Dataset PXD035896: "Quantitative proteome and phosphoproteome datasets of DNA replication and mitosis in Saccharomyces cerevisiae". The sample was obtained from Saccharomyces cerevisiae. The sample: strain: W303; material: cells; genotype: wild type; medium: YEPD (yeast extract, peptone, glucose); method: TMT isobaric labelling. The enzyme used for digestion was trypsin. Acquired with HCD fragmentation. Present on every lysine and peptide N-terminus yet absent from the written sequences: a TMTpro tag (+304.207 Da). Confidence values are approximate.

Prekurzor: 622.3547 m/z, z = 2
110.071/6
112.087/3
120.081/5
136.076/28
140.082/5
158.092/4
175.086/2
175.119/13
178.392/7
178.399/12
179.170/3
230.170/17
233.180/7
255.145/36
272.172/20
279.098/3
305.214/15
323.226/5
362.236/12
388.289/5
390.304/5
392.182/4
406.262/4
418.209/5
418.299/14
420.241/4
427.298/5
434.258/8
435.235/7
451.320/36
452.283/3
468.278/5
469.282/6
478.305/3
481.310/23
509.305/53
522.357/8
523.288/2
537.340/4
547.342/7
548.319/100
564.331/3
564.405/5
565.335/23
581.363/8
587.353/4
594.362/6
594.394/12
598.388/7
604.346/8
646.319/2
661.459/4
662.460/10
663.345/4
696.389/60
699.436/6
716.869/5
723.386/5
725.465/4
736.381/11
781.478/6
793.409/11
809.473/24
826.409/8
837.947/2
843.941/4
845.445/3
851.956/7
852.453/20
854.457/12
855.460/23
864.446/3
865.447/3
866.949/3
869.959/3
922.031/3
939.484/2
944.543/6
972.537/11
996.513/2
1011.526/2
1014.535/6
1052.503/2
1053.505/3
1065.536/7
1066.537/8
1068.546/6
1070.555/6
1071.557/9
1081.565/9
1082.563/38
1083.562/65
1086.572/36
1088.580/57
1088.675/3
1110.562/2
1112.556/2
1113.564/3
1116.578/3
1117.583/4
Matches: {"LYDLYPR": "80%", "LYDIYPR": "15%"}
The sequence fits with Ile and with Leu.
Matched peaks, assuming the first:
- 112.087: imm R-NH3
- 136.076: imm Y
- 158.092: y1-NH3
- 175.119: y1
- 255.145: y2-NH3
- 272.172: y2
- 305.214: whole tag
- 390.304: a1
- 392.182: internal-YDL
- 418.209: y3-NH3
- 418.299: b1
- 435.235: y3
- 548.319: y4
- 581.363: b2
- 646.319: y5-NH3
- 663.345: y5
- 696.389: b3
- 781.478: a4
- 809.473: b4
- 826.409: y6
- 944.543: a5
- 972.537: b5